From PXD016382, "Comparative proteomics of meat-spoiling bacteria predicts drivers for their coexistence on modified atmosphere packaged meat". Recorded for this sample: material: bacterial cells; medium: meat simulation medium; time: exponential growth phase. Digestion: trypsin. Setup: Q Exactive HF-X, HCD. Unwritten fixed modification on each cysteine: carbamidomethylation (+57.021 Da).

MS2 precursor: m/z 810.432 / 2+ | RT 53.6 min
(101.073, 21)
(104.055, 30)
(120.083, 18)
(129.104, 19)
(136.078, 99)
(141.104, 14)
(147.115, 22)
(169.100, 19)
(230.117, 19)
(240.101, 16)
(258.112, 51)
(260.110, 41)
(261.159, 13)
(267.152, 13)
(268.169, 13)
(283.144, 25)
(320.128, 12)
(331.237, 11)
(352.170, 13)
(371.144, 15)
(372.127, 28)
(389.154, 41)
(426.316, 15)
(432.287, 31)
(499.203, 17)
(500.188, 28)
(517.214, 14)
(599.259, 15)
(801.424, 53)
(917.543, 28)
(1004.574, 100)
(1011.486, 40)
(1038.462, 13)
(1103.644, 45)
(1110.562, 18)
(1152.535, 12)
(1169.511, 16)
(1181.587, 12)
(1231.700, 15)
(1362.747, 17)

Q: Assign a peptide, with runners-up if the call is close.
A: QEMQVSGSDLITALK, 99%

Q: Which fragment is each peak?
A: a1 = 101.073; imm(M) = 104.055; y1-H2O = 129.104; y1 = 147.115; a2 = 230.117; b2-H2O = 240.101; b2 = 258.112; internal MQ = 260.110; y3 = 331.237; b3-H2O = 371.144; b3-NH3 = 372.127; b3 = 389.154; y4 = 432.287; b4-H2O = 499.203; b4-NH3 = 500.188; b4 = 517.214; b5-NH3 = 599.259; parent-H2O(2+) = 801.424; y9 = 917.543; y10 = 1004.574; y11 = 1103.644; y12 = 1231.700; y13 = 1362.747

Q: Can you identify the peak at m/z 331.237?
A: The ion observed at m/z 331.237 is y3. It represents the last 3 residues (ALK), charge 1+.